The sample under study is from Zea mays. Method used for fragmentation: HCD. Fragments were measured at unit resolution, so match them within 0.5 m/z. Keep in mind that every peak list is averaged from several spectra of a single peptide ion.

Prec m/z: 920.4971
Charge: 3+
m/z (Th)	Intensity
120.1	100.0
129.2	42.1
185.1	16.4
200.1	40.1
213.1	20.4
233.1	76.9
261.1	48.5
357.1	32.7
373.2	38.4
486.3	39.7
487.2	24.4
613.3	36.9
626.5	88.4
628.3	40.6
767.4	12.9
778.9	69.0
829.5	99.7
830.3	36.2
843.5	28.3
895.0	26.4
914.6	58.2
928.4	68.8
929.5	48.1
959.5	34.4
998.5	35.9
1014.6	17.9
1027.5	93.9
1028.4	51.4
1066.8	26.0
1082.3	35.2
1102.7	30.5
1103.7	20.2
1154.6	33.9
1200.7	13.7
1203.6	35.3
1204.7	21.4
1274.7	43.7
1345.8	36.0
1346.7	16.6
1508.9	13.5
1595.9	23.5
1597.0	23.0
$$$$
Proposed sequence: FLTHESNVVHSYAATFIENLLIIK, 99%
Ion assignments: 120.1: imm(F) | 233.1: a(2) | 261.1: b(2) | 373.2: y(3) | 486.3: y(4) | 626.5: b(11)(2+) | 628.3: b(5) | 778.9: b(14)(2+) | 829.5: b(15)(2+) | 914.6: parent-H2O(3+) | 928.4: b(8) | 929.5: b(8)+i | 959.5: b(17)(2+) | 1027.5: b(9) | 1028.4: b(9)+i | 1066.8: y(19)(2+) | 1102.7: y(9) | 1103.7: y(9)+i | 1203.6: y(10) | 1204.7: y(10)+i | 1274.7: y(11) | 1345.8: y(12) | 1346.7: y(12)+i | 1508.9: y(13) | 1595.9: y(14) | 1597.0: y(14)+i